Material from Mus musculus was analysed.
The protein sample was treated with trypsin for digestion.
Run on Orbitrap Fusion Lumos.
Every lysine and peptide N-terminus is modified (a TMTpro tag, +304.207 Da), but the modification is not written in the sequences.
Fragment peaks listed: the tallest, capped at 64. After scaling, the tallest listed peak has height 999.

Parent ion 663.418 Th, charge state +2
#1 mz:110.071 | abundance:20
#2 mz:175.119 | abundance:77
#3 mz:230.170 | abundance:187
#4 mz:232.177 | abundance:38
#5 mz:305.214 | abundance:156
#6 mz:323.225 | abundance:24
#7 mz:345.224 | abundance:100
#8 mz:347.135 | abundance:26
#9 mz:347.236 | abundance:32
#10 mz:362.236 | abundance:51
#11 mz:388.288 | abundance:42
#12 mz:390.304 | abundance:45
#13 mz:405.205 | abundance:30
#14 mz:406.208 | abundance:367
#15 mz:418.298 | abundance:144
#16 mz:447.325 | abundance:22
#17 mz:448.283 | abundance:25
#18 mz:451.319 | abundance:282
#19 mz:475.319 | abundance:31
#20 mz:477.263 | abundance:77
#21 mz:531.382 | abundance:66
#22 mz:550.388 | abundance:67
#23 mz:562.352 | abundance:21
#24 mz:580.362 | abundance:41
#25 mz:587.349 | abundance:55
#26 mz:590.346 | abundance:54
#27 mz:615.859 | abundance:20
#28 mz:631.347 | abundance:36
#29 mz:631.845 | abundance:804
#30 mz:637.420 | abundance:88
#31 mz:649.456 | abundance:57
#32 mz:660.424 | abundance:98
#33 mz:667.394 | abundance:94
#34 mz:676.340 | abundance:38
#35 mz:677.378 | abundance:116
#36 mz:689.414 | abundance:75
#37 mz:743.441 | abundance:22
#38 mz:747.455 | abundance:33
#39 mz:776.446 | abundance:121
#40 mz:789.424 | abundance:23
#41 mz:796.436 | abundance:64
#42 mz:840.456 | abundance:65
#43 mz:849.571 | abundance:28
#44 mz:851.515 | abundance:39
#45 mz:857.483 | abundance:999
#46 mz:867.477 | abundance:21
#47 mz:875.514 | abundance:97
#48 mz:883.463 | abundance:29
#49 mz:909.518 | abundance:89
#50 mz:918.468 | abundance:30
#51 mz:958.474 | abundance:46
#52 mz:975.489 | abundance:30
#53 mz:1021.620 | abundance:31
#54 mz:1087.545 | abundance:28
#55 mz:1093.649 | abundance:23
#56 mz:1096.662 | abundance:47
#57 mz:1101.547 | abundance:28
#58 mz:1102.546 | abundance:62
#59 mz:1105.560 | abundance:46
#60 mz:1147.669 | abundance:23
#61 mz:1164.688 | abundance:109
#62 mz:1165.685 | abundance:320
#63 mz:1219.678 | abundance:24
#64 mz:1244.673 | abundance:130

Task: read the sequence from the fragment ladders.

Charge 2+ and m/z 663.418 put the neutral mass of the precursor at 1324.821 Da.

Starting from water plus a proton (19.018), the y series reads from the C-terminus:
y1 451.319: +432.301 = K(+304.21)
y2 550.388: +99.069 = V
y3 637.420: +87.032 = S
y5 849.571: +212.151 = perhaps L/I + V (order unknown)
The gap from the last y ion to the whole peptide (MH+) is 476.26, which corresponds to perhaps D + G, after taking off the terminal +304.21 (order unknown)

Here is the b series, read from the N-terminus and starting from a proton (1.007):
b1 362.236: +361.229 = G with the terminal +304.21
b2 477.263: +115.027 = D
b3 590.346: +113.083 = L/I
b4 689.414: +99.068 = V
b5 776.446: +87.032 = S
b6 875.514: +99.068 = V
Last b -> MH+ - H2O (whole peptide): 432.30 = K(+304.21)

The spectrum matches GDLVSVK, whose calculated mass is 1324.821 Da. The ladders do not distinguish L from I.

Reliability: very high
Annotated peaks: 305.214: intact tag, 362.236: b1, 451.319: y1, 477.263: b2, 550.388: y2, 562.352: a3, 590.346: b3, 637.420: y3, 689.414: b4, 776.446: b5, 849.571: y5, 875.514: b6